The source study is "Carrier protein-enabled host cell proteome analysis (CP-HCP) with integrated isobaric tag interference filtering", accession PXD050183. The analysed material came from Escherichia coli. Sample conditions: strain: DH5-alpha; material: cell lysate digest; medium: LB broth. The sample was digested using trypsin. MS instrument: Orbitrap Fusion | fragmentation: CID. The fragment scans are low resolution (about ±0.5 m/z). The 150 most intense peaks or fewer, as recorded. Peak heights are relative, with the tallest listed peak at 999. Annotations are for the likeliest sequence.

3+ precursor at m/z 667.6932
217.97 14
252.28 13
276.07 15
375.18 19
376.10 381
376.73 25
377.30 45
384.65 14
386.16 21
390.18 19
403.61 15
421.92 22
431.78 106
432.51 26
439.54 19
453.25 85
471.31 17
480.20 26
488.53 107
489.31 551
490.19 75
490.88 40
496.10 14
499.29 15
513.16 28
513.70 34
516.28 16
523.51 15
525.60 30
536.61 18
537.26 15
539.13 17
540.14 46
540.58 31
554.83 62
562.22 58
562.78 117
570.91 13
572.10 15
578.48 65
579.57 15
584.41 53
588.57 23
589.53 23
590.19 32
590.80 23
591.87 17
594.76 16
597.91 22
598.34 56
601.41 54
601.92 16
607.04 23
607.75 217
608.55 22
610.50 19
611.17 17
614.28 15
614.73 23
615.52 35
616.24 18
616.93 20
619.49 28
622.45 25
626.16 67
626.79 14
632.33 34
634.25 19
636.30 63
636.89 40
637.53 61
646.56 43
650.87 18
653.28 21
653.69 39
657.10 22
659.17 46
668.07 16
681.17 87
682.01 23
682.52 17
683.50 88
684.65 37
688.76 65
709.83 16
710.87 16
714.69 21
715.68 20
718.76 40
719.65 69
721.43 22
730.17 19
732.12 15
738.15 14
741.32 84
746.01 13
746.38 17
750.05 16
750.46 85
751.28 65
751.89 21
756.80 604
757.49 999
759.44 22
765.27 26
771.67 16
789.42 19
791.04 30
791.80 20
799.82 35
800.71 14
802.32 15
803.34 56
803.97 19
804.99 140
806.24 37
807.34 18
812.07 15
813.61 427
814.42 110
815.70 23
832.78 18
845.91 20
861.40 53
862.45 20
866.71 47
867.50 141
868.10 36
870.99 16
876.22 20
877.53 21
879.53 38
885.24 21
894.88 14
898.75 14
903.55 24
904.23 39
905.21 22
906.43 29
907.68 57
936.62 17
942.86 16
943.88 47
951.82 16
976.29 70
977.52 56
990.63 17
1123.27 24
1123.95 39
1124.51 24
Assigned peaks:
376.10	y1+
489.31	y2+
636.30	y3+
750.46	y4+
659.17	b4+
806.24	b5+
453.25	b6++
976.29	b7+
488.53	b7++
683.50	b10++
756.80	b11++
813.61	b12++
490.19	y2+ iso1
807.34	b5+ iso1
Sequence: (tmt)-QDDAM(ox)VAFQNFIK(tmt)
Estimated probability: 0.99
Elemental formula: C84[13C]8H143N19[15N]2O26S
Calculated monoisotopic mass: 2000.0443 Da
Error: +6.7 ppm
Explained intensity: 33%
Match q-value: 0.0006
Protein match: Cell division coordinator CpoB (cpoB, P45955)
Position in protein: 159-171
Observed mass: 2000.058 Da
Order not fixed by the main ion series: Q1-A4, F8-Q9